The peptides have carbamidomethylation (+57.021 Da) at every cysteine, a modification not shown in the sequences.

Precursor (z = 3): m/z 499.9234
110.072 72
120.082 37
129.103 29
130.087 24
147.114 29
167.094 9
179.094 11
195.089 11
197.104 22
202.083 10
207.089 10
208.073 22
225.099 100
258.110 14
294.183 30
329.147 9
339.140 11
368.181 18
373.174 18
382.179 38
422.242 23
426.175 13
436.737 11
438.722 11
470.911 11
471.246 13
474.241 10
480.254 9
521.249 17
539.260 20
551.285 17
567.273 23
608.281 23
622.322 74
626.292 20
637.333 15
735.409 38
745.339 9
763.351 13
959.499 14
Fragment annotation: 147.114 y1 +K, 294.183 y2 +F, 422.242 y4 +GA, 551.285 y5 +E, 622.322 y6 +A, 735.409 y7 +I, 436.737 y8(2+) +H, 959.499 y9 +S, 480.254 y9(2+), 637.333 y12(2+) +NSI, 470.911 y13(3+) +H, 225.099 b2 +SH, 339.140 b3 +N, 426.175 b4 +S, 539.260 b5 +I, 626.292 b6 +S, 763.351 b7 +H, 382.179 b7(2+), 438.722 b8(2+) +I, 474.241 b9(2+) +A, 567.273 b11(2+) +EG, 129.103 y1-18, 130.087 y1-17, 471.246 y9-18(2+), 207.089 b2-18, 521.249 b5-18, 608.281 b6-18, 745.339 b7-18, 373.174 b7-18(2+), 197.104 a2, 202.083 internal NS, 258.110 internal AEG, 329.147 internal AEGA, 110.072 immonium H, 120.082 immonium F
First choice: SHNSISHIAEGAFK, 99%
PTMs: none
Elemental formula: C65H100N20O21
Precursor error: +7.5 ppm
Explained intensity: 92%
Backbone bonds with an ion: 13 of 13
Observed mass: 1496.748 Da
Order not fixed by the main ion series: none

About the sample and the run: The material is from Homo sapiens. Precursors were fragmented using HCD.